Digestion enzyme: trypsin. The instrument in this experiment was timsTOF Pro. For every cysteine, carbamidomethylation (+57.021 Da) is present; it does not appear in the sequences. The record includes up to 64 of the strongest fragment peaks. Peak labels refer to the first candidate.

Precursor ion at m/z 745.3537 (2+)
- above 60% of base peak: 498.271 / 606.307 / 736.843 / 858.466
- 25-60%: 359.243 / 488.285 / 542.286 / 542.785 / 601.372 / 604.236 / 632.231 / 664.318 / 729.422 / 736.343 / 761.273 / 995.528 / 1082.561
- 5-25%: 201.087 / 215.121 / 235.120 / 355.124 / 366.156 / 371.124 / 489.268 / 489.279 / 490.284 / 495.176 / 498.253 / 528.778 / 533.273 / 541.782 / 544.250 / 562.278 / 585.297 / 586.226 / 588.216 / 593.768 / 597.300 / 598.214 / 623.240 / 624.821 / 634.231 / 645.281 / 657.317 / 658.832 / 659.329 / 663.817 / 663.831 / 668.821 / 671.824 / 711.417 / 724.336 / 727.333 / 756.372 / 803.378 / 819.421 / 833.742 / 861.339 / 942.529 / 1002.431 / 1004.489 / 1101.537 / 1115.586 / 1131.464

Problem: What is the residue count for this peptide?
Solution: Length: 12 residues.

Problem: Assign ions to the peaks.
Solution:
y3 +ALR 359.243
y4 +E 488.285
y5 +I 601.372
y6 +Q 729.422
y7 +E 858.466
y8 +H 995.528
y8++ 498.271
y9 +S 1082.561
y9++ 541.782
y10++ +E 606.307
y11++ +D 663.817
b4 495.176
b5 +H 632.231
b6 +E 761.273
b8 +QI 1002.431
b9 +E 1131.464
y6-H2O 711.417
y8-H2O++ 489.268
y9-NH3++ 533.273
y10-H2O++ 597.300
a5 604.236
precursor-H2O++ 736.343
precursor-NH3++ 736.843
internal EA 201.087
y11++ 13C 664.318

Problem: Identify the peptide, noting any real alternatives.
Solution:
- YDESHEQIEALR, probability 0.99

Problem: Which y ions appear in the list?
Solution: y3, y4, y5, y6, y7, y8, y9, y10 and y11.

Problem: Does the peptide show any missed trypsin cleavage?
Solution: It has none.